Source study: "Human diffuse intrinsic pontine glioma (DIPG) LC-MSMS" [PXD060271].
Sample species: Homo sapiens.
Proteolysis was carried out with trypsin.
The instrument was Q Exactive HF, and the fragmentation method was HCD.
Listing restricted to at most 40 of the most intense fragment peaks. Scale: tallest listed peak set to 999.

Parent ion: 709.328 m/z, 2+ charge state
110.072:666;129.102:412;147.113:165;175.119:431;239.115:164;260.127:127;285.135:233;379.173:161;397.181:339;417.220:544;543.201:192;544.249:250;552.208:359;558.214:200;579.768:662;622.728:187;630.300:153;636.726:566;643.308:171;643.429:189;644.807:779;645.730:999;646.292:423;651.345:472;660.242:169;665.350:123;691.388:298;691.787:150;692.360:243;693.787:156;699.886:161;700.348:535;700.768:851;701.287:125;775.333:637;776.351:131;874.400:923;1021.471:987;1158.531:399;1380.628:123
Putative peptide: (cam)-TTHFVEGGDAGNR (moderate)
Neutral mass: 1416.641 Da
Ion assignments:
110.072:666 imm. H;129.102:412 ?;147.113:165 ?;175.119:431 y_1;239.115:164 internal TH;260.127:127 b_2;285.135:233 internal HF;379.173:161 b_3-H2O;397.181:339 b_3;417.220:544 y_4;543.201:192 ?;544.249:250 b_4;552.208:359 ?;558.214:200 ?;579.768:662 y_11++;622.728:187 ?;630.300:153 y_12++;636.726:566 ?;643.308:171 ?;643.429:189 ?;644.807:779 ?;645.730:999 ?;646.292:423 y_7;651.345:472 ?;660.242:169 ?;665.350:123 ?;691.388:298 ?;691.787:150 ?;692.360:243 ?;693.787:156 ?;699.886:161 ?;700.348:535 ?;700.768:851 ?;701.287:125 ?;775.333:637 y_8;776.351:131 ?;874.400:923 y_9;1021.471:987 y_10;1158.531:399 y_11;1380.628:123 ?